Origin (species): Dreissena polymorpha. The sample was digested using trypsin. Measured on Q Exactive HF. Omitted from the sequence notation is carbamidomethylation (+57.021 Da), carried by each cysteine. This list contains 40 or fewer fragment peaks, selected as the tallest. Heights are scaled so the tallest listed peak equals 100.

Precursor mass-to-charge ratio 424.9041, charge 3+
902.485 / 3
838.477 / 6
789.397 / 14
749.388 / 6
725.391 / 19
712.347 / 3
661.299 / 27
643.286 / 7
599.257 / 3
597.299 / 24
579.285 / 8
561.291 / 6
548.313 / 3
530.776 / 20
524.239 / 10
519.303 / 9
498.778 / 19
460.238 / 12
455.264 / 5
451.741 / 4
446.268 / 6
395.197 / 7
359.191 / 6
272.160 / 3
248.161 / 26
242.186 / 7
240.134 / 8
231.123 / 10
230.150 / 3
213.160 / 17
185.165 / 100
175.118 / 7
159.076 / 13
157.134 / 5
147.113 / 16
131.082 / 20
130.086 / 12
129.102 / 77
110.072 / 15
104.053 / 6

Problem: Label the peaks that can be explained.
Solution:
m/z 147.113: y1 +K
m/z 248.161: y2 +T
m/z 524.239: y4 +M(+15.99)E
m/z 661.299: y5 +H
m/z 789.397: y6 +K
m/z 395.197: y6++
m/z 902.485: y7 +I
m/z 451.741: y7++
m/z 530.776: y9++ +SA
m/z 213.160: b2 +LV
m/z 129.102: y1-H2O
m/z 130.086: y1-NH3
m/z 230.150: y2-H2O
m/z 359.191: y3-H2O
m/z 460.238: y4-CH4SO
m/z 597.299: y5-CH4SO
m/z 643.286: y5-H2O
m/z 725.391: y6-CH4SO
m/z 838.477: y7-CH4SO
m/z 498.778: y9-CH4SO++
m/z 185.165: a2
m/z 131.082: internal SA-CO
m/z 159.076: internal SA
m/z 242.186: internal IK
m/z 272.160: internal SAI
m/z 104.053: Imm-M
m/z 110.072: Imm-H

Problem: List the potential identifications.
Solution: LVSAIKHM(+15.99)ETK
Estimated probability: 0.99

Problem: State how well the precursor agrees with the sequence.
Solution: The calculated value is m/z 424.9042, and the resulting error is -0.2 ppm.

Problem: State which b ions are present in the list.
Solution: b2.